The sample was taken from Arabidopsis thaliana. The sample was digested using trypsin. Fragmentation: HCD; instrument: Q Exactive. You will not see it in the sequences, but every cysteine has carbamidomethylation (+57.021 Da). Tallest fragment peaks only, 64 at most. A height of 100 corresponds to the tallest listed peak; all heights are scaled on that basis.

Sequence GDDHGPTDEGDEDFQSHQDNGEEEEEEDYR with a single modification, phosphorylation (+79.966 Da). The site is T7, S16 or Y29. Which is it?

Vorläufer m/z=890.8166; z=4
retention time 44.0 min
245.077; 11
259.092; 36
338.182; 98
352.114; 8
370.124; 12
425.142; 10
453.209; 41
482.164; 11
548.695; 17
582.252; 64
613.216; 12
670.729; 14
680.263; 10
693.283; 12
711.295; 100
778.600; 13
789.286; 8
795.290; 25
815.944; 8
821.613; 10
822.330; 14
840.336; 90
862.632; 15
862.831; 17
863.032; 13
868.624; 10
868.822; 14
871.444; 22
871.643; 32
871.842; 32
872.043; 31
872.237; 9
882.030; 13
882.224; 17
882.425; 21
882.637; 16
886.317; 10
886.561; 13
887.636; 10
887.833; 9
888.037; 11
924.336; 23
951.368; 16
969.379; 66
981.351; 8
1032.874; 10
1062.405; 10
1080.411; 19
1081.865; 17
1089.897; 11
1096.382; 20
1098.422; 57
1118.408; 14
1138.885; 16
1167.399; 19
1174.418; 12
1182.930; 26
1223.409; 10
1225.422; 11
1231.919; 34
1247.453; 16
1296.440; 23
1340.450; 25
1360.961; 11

The site is S16: GDDHGPTDEGDEDFQS[Phospho]HQDNGEEEEEEDYR. The signal assigned to b8 at 795.290, b11 at 1096.382 and b13 at 1340.450 is compatible with S16 and not with T7. S16 fits y2 at 338.182, y5 at 711.295 and y6 at 840.336; the alternative, Y29, fails to.

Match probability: 0.99
Peak assignments:
y2: 338.182
y3: 453.209
y4: 582.252
y5: 711.295
y6: 840.336
y7: 969.379
y8: 1098.422
b4: 425.142
b5: 482.164
b7: 680.263
b8: 795.290
b9: 924.336
b10: 981.351
b11: 1096.382
b11++: 548.695
b12: 1225.422
b12++: 613.216
b13: 1340.450
b13++: 670.729
b19++: 1081.865
b20++: 1138.885
b21++: 1167.399
b21+++: 778.600
b22++: 1231.919
b22+++: 821.613
b23++: 1296.440
b24++: 1360.961
y5-H2O: 693.283
y6-H2O: 822.330
y7-H2O: 951.368
y8-H2O: 1080.411
b19-H3PO4++: 1032.874
b20-H3PO4++: 1089.897
b21-H3PO4++: 1118.408
b22-H3PO4++: 1182.930
b22-NH3++: 1223.409
b23-H3PO4++: 1247.453
parent-H2O++++: 886.317
parent-NH3++++: 886.561
internal DE: 245.077
internal EE: 259.092